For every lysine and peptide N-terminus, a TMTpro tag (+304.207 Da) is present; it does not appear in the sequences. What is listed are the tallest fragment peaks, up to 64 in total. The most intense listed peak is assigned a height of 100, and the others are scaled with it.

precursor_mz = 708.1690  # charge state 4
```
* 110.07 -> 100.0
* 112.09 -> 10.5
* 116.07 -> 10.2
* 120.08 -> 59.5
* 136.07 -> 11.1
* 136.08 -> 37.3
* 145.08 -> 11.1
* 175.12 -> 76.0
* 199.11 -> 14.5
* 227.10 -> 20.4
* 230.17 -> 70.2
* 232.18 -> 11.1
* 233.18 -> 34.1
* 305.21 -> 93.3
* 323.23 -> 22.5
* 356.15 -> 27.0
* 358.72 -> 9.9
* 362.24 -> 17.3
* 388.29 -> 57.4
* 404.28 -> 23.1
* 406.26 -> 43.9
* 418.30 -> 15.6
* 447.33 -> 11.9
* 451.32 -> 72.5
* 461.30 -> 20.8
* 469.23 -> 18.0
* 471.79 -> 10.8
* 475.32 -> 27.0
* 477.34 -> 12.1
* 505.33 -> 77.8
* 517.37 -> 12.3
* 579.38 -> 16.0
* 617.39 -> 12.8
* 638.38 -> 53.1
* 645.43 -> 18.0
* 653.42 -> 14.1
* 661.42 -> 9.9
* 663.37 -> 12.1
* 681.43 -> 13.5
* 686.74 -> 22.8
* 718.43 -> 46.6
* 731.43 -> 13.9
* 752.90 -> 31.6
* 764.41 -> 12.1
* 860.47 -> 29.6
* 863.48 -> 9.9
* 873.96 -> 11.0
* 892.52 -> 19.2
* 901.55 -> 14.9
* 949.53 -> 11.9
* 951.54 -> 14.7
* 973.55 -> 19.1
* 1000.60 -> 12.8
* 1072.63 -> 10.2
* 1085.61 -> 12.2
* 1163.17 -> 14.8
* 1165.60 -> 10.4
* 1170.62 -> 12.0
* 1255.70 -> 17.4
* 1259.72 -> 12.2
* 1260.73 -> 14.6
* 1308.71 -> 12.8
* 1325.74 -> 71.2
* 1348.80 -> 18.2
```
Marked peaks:
112.09 immonium R-NH3
136.08 immonium Y
175.12 y1
305.21 intact tag
356.15 int(PEE)
406.26 b1
469.23 int(PEEL)
477.34 a2
505.33 b2
663.37 y8^2
731.43 b4
860.47 b5
973.55 b6
1000.60 int(PEELVK)
1072.63 b7
1163.17 y14^2
1308.71 y8-NH3
1325.74 y8
Proposed peptide: TVPEELVKPEELSKYR (confident, 99%)
Mods: only the fixed ones
Molecular formula: C110[13C]21H216N24[15N]6O37
Calculated mass: 2828.6469 Da
Precursor error: -0.0 ppm
Explained intensity: 36%
Bonds covered: 8 of 15
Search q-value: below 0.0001
Protein match: Pre-mRNA-processing factor 19 (PRPF19, Q9UMS4)
Position in protein: 193-208
Species: Homo sapiens
Measured neutral mass: 2828.647 Da
Residues whose order the peaks leave open: P3-E4, P9-Y15

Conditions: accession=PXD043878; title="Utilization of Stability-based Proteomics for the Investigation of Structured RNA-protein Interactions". The sample was taken from Homo sapiens. Sample details: strain: LNCaP; material: nuclear lysate. Proteolysis: trypsin. The mass spectrometer used was Orbitrap Exploris 480, with HCD as the fragmentation method.